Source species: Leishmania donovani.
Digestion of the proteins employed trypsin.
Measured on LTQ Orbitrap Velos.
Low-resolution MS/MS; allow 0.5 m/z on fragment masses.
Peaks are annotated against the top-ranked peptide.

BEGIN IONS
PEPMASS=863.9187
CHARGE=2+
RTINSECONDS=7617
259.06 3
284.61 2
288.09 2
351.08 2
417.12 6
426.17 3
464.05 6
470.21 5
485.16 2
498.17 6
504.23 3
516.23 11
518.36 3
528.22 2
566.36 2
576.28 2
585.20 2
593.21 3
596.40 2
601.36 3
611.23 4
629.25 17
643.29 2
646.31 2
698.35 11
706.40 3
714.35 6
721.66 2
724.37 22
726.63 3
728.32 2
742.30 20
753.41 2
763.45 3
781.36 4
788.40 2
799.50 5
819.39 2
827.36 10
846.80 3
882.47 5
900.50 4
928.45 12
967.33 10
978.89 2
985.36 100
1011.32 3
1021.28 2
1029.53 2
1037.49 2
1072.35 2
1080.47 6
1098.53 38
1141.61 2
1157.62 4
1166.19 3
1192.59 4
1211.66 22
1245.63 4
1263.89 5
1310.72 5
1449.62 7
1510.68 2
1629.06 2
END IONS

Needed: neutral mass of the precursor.
The value is 1725.823 Da, the product of (m/z − 1.00728) and 2.

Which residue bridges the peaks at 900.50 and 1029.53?
The gap equals 129.03 and corresponds to glutamate (E), which has a residue mass of 129.04.

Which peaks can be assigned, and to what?
985.36 -> y9, 1098.53 -> y10, 1211.66 -> y11, 724.37 -> b7-18, 742.30 -> b7, 629.25 -> b6, 928.45 -> y8, 698.35 -> y6, 516.23 -> b5, 827.36 -> y7, 967.33 -> y9-18, 1449.62 -> b14, 714.35 -> a7, 498.17 -> b5-18, 1080.47 -> y10-18, 417.12 -> b4, 799.50 -> b8, 882.47 -> b9-18, 1310.72 -> y12, 1245.63 -> b12-18, 1192.59 -> b11, 900.50 -> b9, 611.23 -> b6-18, 781.36 -> b8-18, 601.36 -> a6, 1029.53 -> b10, 288.09 -> b3

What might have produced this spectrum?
{"TGEEVILGTEYAGEMK": "very strong"}

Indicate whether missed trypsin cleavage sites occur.
No.

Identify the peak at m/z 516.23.
Identity of m/z 516.23: b5 - the first 5 residues (TGEEV), charge 1+.

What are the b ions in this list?
b3, b4, b5, b6, b7, b8, b9, b10, b11 and b14.